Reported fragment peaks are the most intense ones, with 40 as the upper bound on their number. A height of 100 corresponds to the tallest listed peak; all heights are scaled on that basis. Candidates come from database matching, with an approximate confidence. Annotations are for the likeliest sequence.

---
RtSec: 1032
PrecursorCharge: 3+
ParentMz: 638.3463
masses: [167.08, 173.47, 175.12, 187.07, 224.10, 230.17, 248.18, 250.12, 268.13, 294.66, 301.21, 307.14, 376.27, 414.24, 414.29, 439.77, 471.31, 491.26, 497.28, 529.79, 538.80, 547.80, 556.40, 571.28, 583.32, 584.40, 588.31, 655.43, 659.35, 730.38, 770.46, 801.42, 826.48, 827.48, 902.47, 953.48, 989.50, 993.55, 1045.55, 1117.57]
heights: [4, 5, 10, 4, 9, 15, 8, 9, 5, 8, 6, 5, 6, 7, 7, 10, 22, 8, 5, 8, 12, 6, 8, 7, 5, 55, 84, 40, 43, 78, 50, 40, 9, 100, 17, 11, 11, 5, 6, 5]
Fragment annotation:
ion	m/z
y1 +R	175.12
y5	491.26
y6 +P	588.31
y6²⁺	294.66
y7 +A	659.35
y8 +A	730.38
y9 +A	801.42
y10 +T	902.47
y11 +S	989.50
b1 +[TMT6plex]-A	301.21
b2 +L	414.29
b3 +G	471.31
b4 +I	584.40
b5 +A	655.43
b6 +D	770.46
b7 +G	827.48
y6-NH3	571.28
b9-H2O	993.55
a4	556.40
int. AD	187.07
intact tag	230.17
Likeliest peptide: [TMT6plex]-ALGIADGPSTAAAPTGSAR
Conf.: firm
Other possibilities: -
Mods: a TMT 6/10/11-plex tag on the N-terminus; Chemical formula: C78[13C]4H138N23[15N]O28; Theoretical neutral mass: 1912.0217 Da; Backbone bonds with an ion: 15 of 18; From protein: Uncharacterized protein (CTHT_0059960, G0SEW7); Residues: 87-105; Measured neutral mass: 1912.017 Da

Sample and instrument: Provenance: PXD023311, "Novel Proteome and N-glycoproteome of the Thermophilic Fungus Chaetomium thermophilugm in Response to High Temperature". The sample was prepared from Thermochaetoides thermophila. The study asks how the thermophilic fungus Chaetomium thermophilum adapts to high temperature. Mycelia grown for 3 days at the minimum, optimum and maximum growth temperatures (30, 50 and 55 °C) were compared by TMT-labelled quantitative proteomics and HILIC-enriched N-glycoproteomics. The digesting enzyme was trypsin. Mass spectrometer Q Exactive Plus, fragmentation HCD.